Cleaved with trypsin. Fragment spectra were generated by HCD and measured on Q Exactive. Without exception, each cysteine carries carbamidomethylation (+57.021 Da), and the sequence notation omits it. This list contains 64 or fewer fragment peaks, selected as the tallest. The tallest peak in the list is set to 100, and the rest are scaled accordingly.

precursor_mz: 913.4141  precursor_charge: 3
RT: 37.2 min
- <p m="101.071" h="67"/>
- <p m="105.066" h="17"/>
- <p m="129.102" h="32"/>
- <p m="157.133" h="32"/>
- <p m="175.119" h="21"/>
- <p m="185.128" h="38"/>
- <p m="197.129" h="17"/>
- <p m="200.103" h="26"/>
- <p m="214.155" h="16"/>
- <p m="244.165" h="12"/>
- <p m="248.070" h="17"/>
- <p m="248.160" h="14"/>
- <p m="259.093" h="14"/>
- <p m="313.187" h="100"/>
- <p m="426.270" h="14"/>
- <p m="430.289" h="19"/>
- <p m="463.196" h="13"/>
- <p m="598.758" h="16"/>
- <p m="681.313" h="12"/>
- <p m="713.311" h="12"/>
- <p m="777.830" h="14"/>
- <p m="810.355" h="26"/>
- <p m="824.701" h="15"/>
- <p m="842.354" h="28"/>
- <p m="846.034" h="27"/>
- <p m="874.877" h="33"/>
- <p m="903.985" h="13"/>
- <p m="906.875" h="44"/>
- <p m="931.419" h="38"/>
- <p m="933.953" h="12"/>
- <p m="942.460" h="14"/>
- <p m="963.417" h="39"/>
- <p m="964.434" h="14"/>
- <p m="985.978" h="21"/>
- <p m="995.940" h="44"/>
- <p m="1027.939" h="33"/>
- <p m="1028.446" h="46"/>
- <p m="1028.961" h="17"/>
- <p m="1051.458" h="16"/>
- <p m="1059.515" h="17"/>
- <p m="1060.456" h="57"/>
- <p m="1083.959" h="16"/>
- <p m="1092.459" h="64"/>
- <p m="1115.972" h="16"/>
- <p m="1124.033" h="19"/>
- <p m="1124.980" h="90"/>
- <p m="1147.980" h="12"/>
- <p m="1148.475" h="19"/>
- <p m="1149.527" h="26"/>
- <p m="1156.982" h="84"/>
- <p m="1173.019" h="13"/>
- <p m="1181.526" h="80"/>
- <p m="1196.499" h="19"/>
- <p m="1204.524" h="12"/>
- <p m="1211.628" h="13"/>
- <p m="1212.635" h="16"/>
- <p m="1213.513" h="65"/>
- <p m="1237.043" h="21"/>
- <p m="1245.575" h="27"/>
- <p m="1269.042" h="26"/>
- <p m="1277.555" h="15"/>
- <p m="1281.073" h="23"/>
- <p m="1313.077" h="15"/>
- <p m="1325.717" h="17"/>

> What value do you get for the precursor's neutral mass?
Taking the proton mass 1.00728 off the m/z and then multiplying by 3 gives 2737.220 Da.

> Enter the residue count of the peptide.
A total of 23 residues.

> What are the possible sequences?
IAQLEEELEEEQGNM[+15.9949]EAM[+15.9949]SDRVR (prob. 0.99)

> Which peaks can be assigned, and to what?
101.07 -> imm(Q), 157.13 -> a2+, 175.12 -> y1+, 185.13 -> b2+, 200.10 -> int. AQ, 259.09 -> int. EE, 313.19 -> b3+, 426.27 -> b4+, 430.29 -> y3+, 681.31 -> y12-CH4SO++, 713.31 -> y12++, 777.83 -> y13++, 810.36 -> y14-CH4SO++, 842.35 -> y14++, 874.88 -> y15-CH4SO++, 906.88 -> y15++, 931.42 -> y16-CH4SO++, 963.42 -> y16++, 995.94 -> y17-CH4SO++, 1027.94 -> y17++, 1028.45 -> y17++ 13C, 1060.46 -> y18-CH4SO++, 1092.46 -> y18++, 1124.98 -> y19-CH4SO++, 1147.98 -> y19-H2O++, 1148.48 -> y19-NH3++, 1156.98 -> y19++, 1181.53 -> y20-CH4SO++, 1204.52 -> y20-H2O++, 1213.51 -> y20++, 1269.04 -> y21-NH3++, 1277.56 -> y21++, 1281.07 -> y22-CH4SO++, 1313.08 -> y22++